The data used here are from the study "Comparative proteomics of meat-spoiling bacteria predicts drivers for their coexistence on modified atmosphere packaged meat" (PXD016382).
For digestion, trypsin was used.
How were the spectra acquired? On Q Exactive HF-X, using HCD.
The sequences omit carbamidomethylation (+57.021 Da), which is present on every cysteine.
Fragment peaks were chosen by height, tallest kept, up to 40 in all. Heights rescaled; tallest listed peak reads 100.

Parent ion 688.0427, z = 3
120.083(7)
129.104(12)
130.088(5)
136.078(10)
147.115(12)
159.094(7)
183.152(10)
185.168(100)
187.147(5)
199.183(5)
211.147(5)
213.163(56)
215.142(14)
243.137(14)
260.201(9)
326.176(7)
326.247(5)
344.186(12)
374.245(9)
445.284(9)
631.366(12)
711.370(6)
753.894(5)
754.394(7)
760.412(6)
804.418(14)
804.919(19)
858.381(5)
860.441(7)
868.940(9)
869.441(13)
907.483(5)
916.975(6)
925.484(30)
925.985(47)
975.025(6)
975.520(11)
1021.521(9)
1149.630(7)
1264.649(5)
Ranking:
- IVLETLEDKNFEWANLK	0.99
Modifications: none; Mass error: +13.6 ppm; Backbone bonds with an ion: 15 of 16; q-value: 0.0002; From protein: Ribonuclease J (rnjB, A0A1D2KR52); Organism: Brochothrix thermosphacta; Precursor neutral mass: 2061.106 Da; Order not shown by the fragments: L6-E7
Matched peaks:
147.12 y(1)
260.20 y(2)
374.25 y(3)
445.28 y(4)
631.37 y(5)
760.41 y(6)
907.48 y(7)
1021.52 y(8)
1149.63 y(9)
1264.65 y(10)
753.89 y(12) 2+
804.42 y(13) 2+
868.94 y(14) 2+
925.48 y(15) 2+
975.03 y(16) 2+
213.16 b(2)
326.25 b(3)
129.10 y(1)-H2O
130.09 y(1)-NH3
916.98 y(15)-NH3 2+
185.17 a(2)
187.15 int. TL-CO
215.14 int. TL
243.14 int. LE
326.18 int. LET-H2O
344.19 int. LET
120.08 imm. F
159.09 imm. W
754.39 y(12) 2+ iso1
804.92 y(13) 2+ iso1
869.44 y(14) 2+ iso1
925.99 y(15) 2+ iso1
975.52 y(16) 2+ iso1